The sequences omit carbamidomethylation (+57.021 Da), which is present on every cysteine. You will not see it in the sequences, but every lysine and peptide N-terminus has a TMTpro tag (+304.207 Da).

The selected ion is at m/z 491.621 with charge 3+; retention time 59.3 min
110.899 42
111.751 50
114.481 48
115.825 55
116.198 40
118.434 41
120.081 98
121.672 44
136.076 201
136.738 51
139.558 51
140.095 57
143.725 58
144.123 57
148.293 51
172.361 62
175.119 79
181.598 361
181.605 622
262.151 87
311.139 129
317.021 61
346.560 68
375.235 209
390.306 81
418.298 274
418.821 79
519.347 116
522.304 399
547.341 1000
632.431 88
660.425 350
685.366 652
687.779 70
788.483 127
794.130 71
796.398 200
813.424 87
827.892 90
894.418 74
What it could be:
1. LELQYFISR (99%)
Chemical formula: C63[13C]7H110N14[15N]2O18; Explained intensity: 65%; Cleavages seen: 8 of 8; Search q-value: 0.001; Protein: Golgi apparatus protein 1 (Glg1, Q61543); Residues: 543-551; Organism: Mus musculus; Precursor neutral mass: 1471.841 Da; Cleavage: one end was not made by the enzyme; Residues the ladder does not order: none
Fragment annotation: 175.12 -> y1, 262.15 -> y2, 375.24 -> y3, 522.30 -> y4, 685.37 -> y5, 813.42 -> y6, 418.30 -> b1, 547.34 -> b2, 660.43 -> b3, 788.48 -> b4, 796.40 -> y6-NH3, 390.31 -> a1, 519.35 -> a2, 632.43 -> a3, 311.14 -> internal-YF, 120.08 -> Imm-F, 136.08 -> Imm-Y

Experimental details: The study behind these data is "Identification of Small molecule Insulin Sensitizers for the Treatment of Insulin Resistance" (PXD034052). Organism(s): Mus musculus. Sample details: multiplex: pooled TMTpro-16plex channels of mixed experimental conditions. Proteins were digested with trypsin. Instrument used: Orbitrap Eclipse. Fragmentation used: HCD.